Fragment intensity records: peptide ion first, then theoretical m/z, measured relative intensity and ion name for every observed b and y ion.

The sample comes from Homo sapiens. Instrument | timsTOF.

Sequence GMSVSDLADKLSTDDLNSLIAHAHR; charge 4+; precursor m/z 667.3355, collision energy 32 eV
1) 276.101 70 = b_3
2) 312.178 53 = y_2
3) 375.170 34 = b_4
4) 383.215 47 = y_3
5) 452.759 51 = y_8^2
6) 462.202 39 = b_5
7) 509.781 75 = y_9^2
8) 520.274 100 = y_4
9) 566.323 39 = y_10^2
10) 591.311 67 = y_5
11) 623.836 45 = y_11^2
12) 681.350 56 = y_12^2
13) 704.395 65 = y_6
14) 731.873 57 = y_13^2
15) 775.390 70 = y_14^2
16) 817.479 38 = y_7
17) 831.932 49 = y_15^2
18) 876.377 28 = b_9
19) 895.979 67 = y_16^2
20) 904.511 27 = y_8
21) 953.492 39 = y_17^2
22) 989.011 100 = y_18^2
23) 1018.554 6 = y_9
24) 1045.553 82 = y_19^2
25) 1103.067 51 = y_20^2
26) 1146.583 36 = y_21^2

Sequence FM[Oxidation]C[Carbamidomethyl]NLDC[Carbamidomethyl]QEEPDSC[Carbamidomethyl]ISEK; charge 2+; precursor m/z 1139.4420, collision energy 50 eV
1) 295.111 73 = b_2
2) 363.187 50 = y_3
3) 455.142 72 = b_3
4) 476.271 19 = y_4
5) 569.185 84 = b_4
6) 636.302 100 = y_5
7) 682.269 46 = b_5
8) 797.296 57 = b_6
9) 935.414 66 = y_8
10) 1064.456 33 = y_9
11) 1085.385 61 = b_8
12) 1193.499 22 = y_10
13) 1214.427 62 = b_9
14) 1343.470 49 = b_10
15) 1481.588 23 = y_12

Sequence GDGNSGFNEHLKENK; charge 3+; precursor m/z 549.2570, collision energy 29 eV
1) 506.265 74 = y_8^2
2) 579.799 100 = y_9^2
3) 608.309 64 = y_10^2
4) 631.377 53 = y_5
5) 651.826 64 = y_11^2
6) 737.358 83 = y_13^2
7) 768.436 29 = y_6
8) 1011.522 52 = y_8

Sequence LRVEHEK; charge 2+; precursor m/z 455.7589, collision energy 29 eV
1) 270.192 28 = b_2
2) 276.155 27 = y_2
3) 413.214 35 = y_3
4) 498.303 100 = b_4
5) 542.257 45 = y_4
6) 635.362 93 = b_5
7) 641.325 39 = y_5
8) 764.405 73 = b_6
9) 797.426 27 = y_6

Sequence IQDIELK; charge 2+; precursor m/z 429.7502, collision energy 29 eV
1) 242.150 39 = b_2
2) 260.197 68 = y_2
3) 357.177 41 = b_3
4) 389.239 93 = y_3
5) 502.324 100 = y_4
6) 599.304 62 = b_5
7) 617.350 66 = y_5
8) 745.409 68 = y_6

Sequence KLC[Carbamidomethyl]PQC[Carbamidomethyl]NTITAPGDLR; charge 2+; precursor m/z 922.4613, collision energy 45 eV
1) 288.203 29 = y_2
2) 402.217 26 = b_3
3) 557.304 31 = y_5
4) 627.328 40 = b_5
5) 628.341 60 = y_6
6) 729.389 43 = y_7
7) 787.359 29 = b_6
8) 842.473 22 = y_8
9) 943.521 20 = y_9
10) 1115.534 100 = b_9
11) 1442.706 25 = y_13

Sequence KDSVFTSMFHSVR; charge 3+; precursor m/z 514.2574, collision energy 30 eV
1) 244.129 46 = b_2
2) 249.643 49 = y_4^2
3) 274.187 100 = y_2
4) 323.177 70 = y_5^2
5) 361.219 80 = y_3
6) 482.737 75 = y_8^2
7) 498.278 77 = y_4
8) 522.247 82 = b_9^2
9) 556.271 24 = y_9^2
10) 577.298 20 = b_5
11) 645.347 70 = y_5
12) 706.835 42 = y_12^2
13) 765.378 53 = b_7
14) 776.387 14 = y_6
15) 863.419 70 = y_7
16) 896.418 48 = b_8
17) 964.467 77 = y_8
18) 1043.487 20 = b_9
19) 1111.535 40 = y_9
20) 1210.604 38 = y_10

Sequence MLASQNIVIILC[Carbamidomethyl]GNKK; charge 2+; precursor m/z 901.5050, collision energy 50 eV
1) 531.260 56 = b_5
2) 645.302 42 = b_6
3) 719.387 69 = y_6
4) 832.471 23 = y_7
5) 945.555 100 = y_8
6) 1044.623 29 = y_9

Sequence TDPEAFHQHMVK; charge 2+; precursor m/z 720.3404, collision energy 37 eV
1) 443.177 15 = b_4
2) 514.281 32 = y_4
3) 642.339 100 = y_5
4) 661.283 66 = b_6
5) 779.398 6 = y_6
6) 798.342 27 = b_7
7) 926.466 34 = y_7
8) 1063.459 40 = b_9
9) 1126.546 24 = y_9
10) 1223.599 42 = y_10

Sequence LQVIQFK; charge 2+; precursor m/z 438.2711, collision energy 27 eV
1) 294.181 29 = y_2
2) 341.218 49 = b_3
3) 422.240 17 = y_3
4) 535.324 100 = y_4
5) 634.392 67 = y_5
6) 729.429 53 = b_6
7) 762.451 55 = y_6